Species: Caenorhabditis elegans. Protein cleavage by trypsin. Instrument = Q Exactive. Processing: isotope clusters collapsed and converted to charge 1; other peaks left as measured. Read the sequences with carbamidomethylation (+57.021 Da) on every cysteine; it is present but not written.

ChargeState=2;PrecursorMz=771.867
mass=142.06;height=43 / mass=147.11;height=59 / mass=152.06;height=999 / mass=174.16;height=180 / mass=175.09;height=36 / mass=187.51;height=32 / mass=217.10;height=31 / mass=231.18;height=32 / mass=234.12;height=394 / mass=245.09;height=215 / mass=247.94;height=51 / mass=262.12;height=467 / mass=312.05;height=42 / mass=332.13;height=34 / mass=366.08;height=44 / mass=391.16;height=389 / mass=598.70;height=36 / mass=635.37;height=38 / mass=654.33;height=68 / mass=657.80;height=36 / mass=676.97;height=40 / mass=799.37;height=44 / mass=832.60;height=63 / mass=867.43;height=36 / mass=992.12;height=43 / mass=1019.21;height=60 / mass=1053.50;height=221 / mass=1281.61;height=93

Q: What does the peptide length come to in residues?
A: Its length is 13 residues.

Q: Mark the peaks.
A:
147.11: y(1)
654.33: y(5)
867.43: y(7)
1053.50: y(9)
1281.61: y(11)
262.12: b(2)
391.16: b(3)
245.09: b(2)-NH3
234.12: a(2)

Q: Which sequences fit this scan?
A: NFEVGENVACIYK
Assignment confidence: 99%

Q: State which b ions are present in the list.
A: b2 and b3.